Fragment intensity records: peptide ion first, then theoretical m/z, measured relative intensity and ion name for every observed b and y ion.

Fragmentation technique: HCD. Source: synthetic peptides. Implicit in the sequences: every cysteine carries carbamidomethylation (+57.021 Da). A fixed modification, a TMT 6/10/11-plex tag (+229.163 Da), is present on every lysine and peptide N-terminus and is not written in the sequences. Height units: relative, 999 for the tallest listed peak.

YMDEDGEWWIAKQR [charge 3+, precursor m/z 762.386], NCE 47
(175.1190, 669) [y1]
(303.1775, 200) [y2]
(366.2399, 70) [y4++]
(393.2336, 779) [b1]
(422.7820, 40) [y5++]
(515.8216, 40) [y6++]
(524.2740, 320) [b2]
(639.3010, 999) [b3]
(660.4354, 70) [y3]
(731.4725, 250) [y4]
(768.3436, 190) [b4]
(844.5566, 170) [y5]
(883.3705, 420) [b5]
(940.3920, 250) [b6]
(1030.6359, 110) [y6]
(1069.4346, 280) [b7]
(1216.7152, 30) [y7]
(1255.5139, 60) [b8]
(1402.7793, 30) [y9]

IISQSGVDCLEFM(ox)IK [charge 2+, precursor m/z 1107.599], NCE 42
(343.2543, 999) [b1]
(376.2757, 529) [y1]
(456.3383, 430) [b2]
(489.3598, 200) [y2]
(543.3704, 230) [b3]
(636.3952, 10) [y3]
(671.4290, 160) [b4]
(758.4610, 100) [b5]
(815.4824, 120) [b6]
(914.5508, 60) [b7]
(1029.5778, 130) [b8]
(1189.6084, 40) [b9]
(1302.6925, 20) [b10]
(1431.7351, 30) [b11]

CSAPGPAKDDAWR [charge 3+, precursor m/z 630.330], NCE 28
(175.1190, 410) [y1]
(361.1983, 50) [y2]
(390.2009, 160) [b1]
(432.2354, 949) [y3]
(477.2329, 130) [b2]
(547.2623, 400) [y4]
(548.2700, 539) [b3]
(594.3221, 70) [y8++]
(614.3496, 120) [b8++]
(662.2892, 40) [y5]
(671.3593, 340) [y10++]
(671.8631, 979) [b9++]
(702.3442, 90) [b5]
(706.8778, 40) [y11++]
(729.3766, 999) [b10++]
(750.3939, 110) [y12++]
(764.8951, 210) [b11++]
(857.9348, 210) [b12++]

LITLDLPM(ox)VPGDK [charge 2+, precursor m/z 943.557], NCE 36
(343.2543, 410) [b1]
(376.2757, 509) [y1]
(456.3383, 300) [b2]
(491.3027, 40) [y2]
(548.3242, 30) [y3]
(557.3860, 250) [b3]
(645.3769, 999) [y4]
(670.4701, 120) [b4]
(744.4453, 110) [y5]
(785.4970, 999) [b5]
(891.4807, 10) [y6]
(898.5811, 420) [b6]
(988.5335, 130) [y7]
(995.6339, 40) [b7]
(1101.6176, 50) [y8]
(1142.6692, 30) [b8]
(1216.6445, 20) [y9]
(1241.7377, 30) [b9]
(1430.7762, 10) [y11]

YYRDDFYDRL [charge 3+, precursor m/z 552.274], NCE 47
(132.1019, 90) [y1]
(288.2030, 509) [y2]
(356.7026, 90) [b3++]
(393.2336, 889) [b1]
(403.2299, 130) [y3]
(414.2161, 260) [b4++]
(471.7296, 999) [b5++]
(545.2638, 80) [b6++]
(556.2969, 330) [b2]
(566.2933, 170) [y4]
(626.7955, 50) [b7++]
(684.3089, 90) [b8++]
(713.3617, 230) [y5]
(828.3887, 80) [y6]
(943.4156, 70) [y7]

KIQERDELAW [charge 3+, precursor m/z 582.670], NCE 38
(205.0972, 999) [y1]
(276.1343, 357) [y2]
(294.2177, 234) [b1++]
(350.7597, 122) [b2++]
(414.7890, 153) [b3++]
(479.3103, 173) [b4++]
(557.3608, 41) [b5++]
(587.4281, 41) [b1]
(614.8743, 204) [b6++]
(679.3956, 459) [b7++]
(700.5121, 10) [b2]
(735.9377, 285) [b8++]
(771.4562, 204) [b9++]
(789.3890, 41) [y6]
(918.4316, 20) [y7]
(957.6133, 10) [b4]
(1046.4901, 41) [y8]
(1159.5742, 51) [y9]

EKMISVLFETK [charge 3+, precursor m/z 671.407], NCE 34
(358.7390, 40) [b2++]
(359.2128, 40) [b1]
(376.2757, 160) [y1]
(377.2209, 20) [y4++]
(424.2592, 150) [b3++]
(477.3234, 370) [y2]
(480.8013, 330) [b4++]
(524.3173, 500) [b5++]
(573.8515, 789) [b6++]
(606.3660, 410) [y3]
(630.3935, 999) [b7++]
(703.9277, 280) [b8++]
(753.4344, 529) [y4]
(768.4490, 200) [b9++]
(818.9728, 50) [b10++]
(827.5043, 30) [y10++]
(847.5112, 10) [b3]
(866.5185, 220) [y5]
(960.5953, 20) [b4]
(965.5869, 40) [y6]
(1047.6273, 20) [b5]
(1052.6189, 80) [y7]
(1146.6957, 30) [b6]
(1165.7030, 10) [y8]
(1259.7798, 20) [b7]

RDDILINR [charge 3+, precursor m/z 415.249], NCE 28
(175.1190, 100) [y1]
(193.6393, 10) [b1++]
(201.6266, 10) [y3++]
(251.1528, 130) [b2++]
(289.1619, 50) [y2]
(308.6662, 999) [b3++]
(365.2083, 50) [b4++]
(402.2459, 160) [y3]
(421.7503, 170) [b5++]
(478.2923, 100) [b6++]
(515.3300, 170) [y4]
(535.3138, 90) [b7++]
(616.3252, 10) [b3]
(628.4141, 450) [y5]
(743.4410, 70) [y6]
(842.4933, 40) [b5]
(858.4680, 10) [y7]

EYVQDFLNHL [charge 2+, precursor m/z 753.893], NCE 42
(269.1608, 340) [y2]
(359.2128, 380) [b1]
(383.2037, 70) [y3]
(496.2878, 10) [y4]
(522.2761, 529) [b2]
(621.3445, 420) [b3]
(749.4031, 160) [b4]
(864.4301, 999) [b5]
(1011.4985, 220) [b6]
(1124.5825, 60) [b7]
(1238.6255, 40) [b8]

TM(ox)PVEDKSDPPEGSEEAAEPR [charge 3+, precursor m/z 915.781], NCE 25
(272.1717, 90) [y2]
(543.2885, 20) [y5]
(634.7913, 30) [y12++]
(739.3841, 999) [b9++]
(900.9581, 10) [b12++]
(914.4498, 60) [y15++]
(918.4440, 30) [b6]
(945.4272, 20) [y9]
(971.9632, 10) [y16++]
(1102.0275, 10) [b16++]
(1237.5859, 70) [b19++]
(1268.5753, 420) [y12]
(1477.7609, 10) [b9]

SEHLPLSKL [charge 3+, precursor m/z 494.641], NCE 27
(292.1555, 380) [b3++]
(348.6975, 250) [b4++]
(393.7680, 999) [y5++]
(397.2239, 70) [b5++]
(446.2448, 80) [b2]
(450.3100, 60) [y6++]
(453.7660, 70) [b6++]
(489.3598, 60) [y2]
(497.2820, 20) [b7++]
(576.3918, 350) [y3]
(583.3038, 549) [b3]
(689.4759, 120) [y4]
(696.3878, 529) [b4]
(786.5287, 490) [y5]

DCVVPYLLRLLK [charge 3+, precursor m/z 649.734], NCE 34
(345.1971, 609) [b1]
(376.2757, 759) [y1]
(489.3598, 629) [y2]
(492.8602, 60) [y6++]
(505.2278, 200) [b2]
(602.4438, 639) [y3]
(604.2962, 370) [b3]
(622.9182, 420) [y8++]
(672.4525, 340) [y9++]
(673.3786, 639) [b9++]
(703.3646, 999) [b4]
(721.9866, 210) [y10++]
(729.9207, 100) [b10++]
(786.4627, 160) [b11++]
(802.0020, 919) [y11++]
(963.4807, 230) [b6]
(1076.5648, 150) [b7]
(1244.8292, 90) [y8]